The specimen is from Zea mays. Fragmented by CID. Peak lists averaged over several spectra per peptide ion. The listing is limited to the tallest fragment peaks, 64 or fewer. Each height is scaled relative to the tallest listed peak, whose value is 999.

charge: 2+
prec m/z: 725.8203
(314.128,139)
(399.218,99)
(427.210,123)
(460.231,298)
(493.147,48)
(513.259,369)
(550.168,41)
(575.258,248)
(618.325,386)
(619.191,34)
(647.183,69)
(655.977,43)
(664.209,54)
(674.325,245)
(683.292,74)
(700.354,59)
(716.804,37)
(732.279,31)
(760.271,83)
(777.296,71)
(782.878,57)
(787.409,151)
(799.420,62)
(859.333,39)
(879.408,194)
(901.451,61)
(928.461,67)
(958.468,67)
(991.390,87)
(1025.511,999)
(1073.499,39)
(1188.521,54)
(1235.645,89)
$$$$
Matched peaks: 460.23 y4; 575.26 y5; 674.33 y6; 787.41 y7; 314.13 int(PDT); 991.39 b9; 760.27 b7-NH3; 777.30 b7; 647.18 b6-NH3; 958.47 y9; 901.45 y8; 664.21 b6; 1188.52 y11; 493.15 b4; 550.17 b5; 859.33 b8-NH3; 1073.50 y10; 716.80 precursor-H2O++
Best hit: FDDDGNLVDPDTK
P(correct): 0.99
Elemental formula: C61H91N15O26
Theoretical neutral mass: 1449.6260 Da
Residues whose order the peaks leave open: F1-D2, P10-K13